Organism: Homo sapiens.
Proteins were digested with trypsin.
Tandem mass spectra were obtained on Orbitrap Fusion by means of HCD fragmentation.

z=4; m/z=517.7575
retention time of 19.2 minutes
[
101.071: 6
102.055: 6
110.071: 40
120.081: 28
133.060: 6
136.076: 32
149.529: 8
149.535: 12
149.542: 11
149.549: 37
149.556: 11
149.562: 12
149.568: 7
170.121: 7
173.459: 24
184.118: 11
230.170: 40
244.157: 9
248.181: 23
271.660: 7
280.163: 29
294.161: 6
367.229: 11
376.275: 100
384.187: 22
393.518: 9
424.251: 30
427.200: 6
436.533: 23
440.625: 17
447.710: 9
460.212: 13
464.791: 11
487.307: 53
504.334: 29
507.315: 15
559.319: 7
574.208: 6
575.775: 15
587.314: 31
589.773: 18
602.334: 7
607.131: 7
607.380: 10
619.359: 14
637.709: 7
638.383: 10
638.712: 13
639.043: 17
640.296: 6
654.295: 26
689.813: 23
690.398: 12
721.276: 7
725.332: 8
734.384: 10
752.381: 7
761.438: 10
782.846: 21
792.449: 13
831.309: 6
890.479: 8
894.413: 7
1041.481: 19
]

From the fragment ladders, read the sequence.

A neutral mass of 2067.001 Da follows from the precursor at m/z 517.7575 with charge 4+.

Reading the y ions from the C-terminus, with water plus a proton (19.018) as the start:
y1 376.275: +357.257 = K(+229.16)
y2 504.334: +128.059 = Q
y3 619.359: +115.025 = D
y4 690.398: +71.039 = A
y5 761.438: +71.040 = A
y6 890.479: +129.041 = E
Subtract the last y ion from the whole peptide (MH+): 1177.53 = unidentified residues

b ladder (N-terminus first), start = proton (1.007):
b1 367.229: +366.222 = H with the terminal +229.16
b2 424.251: +57.022 = G
b3 587.314: +163.063 = Y
b4 734.384: +147.070 = F
b5 894.413: +160.029 = C(+57.02)
b6 1041.481: +147.068 = F

The complement of y 890.479 lies 137.06 from b 1041.481: H

The matching peptide is [TMT6plex]-HGYFC[Carbamidomethyl]FHEAADQK[TMT6plex]; 2067.004 Da is its calculated mass.

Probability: 0.99
Fragment annotation:
  376.275 y(1) +K[TMT6plex]
  504.334 y(2) +Q
  619.359 y(3) +D
  690.398 y(4) +A
  761.438 y(5) +A
  890.479 y(6) +E
  367.229 b(1) +[TMT6plex]-H
  184.118 b(1)²⁺
  424.251 b(2) +G
  587.314 b(3) +Y
  294.161 b(3)²⁺
  734.384 b(4) +F
  894.413 b(5) +C[Carbamidomethyl]
  447.710 b(5)²⁺
  1041.481 b(6) +F
  589.773 b(7)²⁺ +H
  393.518 b(7)³⁺
  654.295 b(8)²⁺ +E
  436.533 b(8)³⁺
  689.813 b(9)²⁺ +A
  460.212 b(9)³⁺
  725.332 b(10)²⁺ +A
  782.846 b(11)²⁺ +D
  487.307 y(2)-NH3
  244.157 y(2)-NH3²⁺
  602.334 y(3)-NH3
  559.319 a(3)
  574.208 int. C[Carbamidomethyl]FHE
  101.071 Q immonium
  102.055 E immonium
  110.071 H immonium
  120.081 F immonium
  136.076 Y immonium
  230.170 tag ion